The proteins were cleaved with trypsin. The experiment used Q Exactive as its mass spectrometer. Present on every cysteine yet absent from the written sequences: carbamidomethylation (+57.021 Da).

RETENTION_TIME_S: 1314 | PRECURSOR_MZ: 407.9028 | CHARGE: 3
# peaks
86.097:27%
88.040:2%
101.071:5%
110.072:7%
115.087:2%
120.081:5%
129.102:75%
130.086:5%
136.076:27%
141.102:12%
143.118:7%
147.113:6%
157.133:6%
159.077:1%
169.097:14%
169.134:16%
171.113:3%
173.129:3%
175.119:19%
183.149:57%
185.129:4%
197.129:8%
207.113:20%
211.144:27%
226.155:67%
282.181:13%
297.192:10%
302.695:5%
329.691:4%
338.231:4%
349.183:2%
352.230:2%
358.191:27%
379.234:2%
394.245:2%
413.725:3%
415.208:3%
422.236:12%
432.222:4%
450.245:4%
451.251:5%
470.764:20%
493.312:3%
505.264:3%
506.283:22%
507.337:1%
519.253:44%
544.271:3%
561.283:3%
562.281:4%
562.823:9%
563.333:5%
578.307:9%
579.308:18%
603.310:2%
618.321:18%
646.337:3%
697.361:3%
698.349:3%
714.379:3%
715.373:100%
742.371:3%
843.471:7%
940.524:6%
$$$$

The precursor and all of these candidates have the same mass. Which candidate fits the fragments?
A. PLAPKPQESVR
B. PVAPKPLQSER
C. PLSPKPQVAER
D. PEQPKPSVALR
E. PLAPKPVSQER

E, namely PLAPKPVSQER. Compare the matched b and y ions: 15 for A, 6 for B, 4 for C, 2 for D and 17 for E.

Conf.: 99%
Peak assignments: y1 175.119, y3 432.222, y4 519.253, y5 618.321, y6 715.373, y6^2 358.191, y7 843.471, y7^2 422.236, y8 940.524, y8^2 470.764, y9^2 506.283, y10^2 562.823, b2 211.144, b3 282.181, b4 379.234, b6^2 302.695, b7^2 352.230, y6-H2O 697.361, y6-NH3 698.349, y6-H2O^2 349.183, y7-NH3^2 413.725, a2 183.149, internal-AP-CO 141.102, internal-LA-CO 157.133, internal-AP 169.097, internal-PV-CO 169.134, internal-LA 185.129, internal-PV 197.129, internal-PK 226.155, internal-APK 297.192, internal-APKP 394.245, L/I immonium 86.097, Q immonium 101.071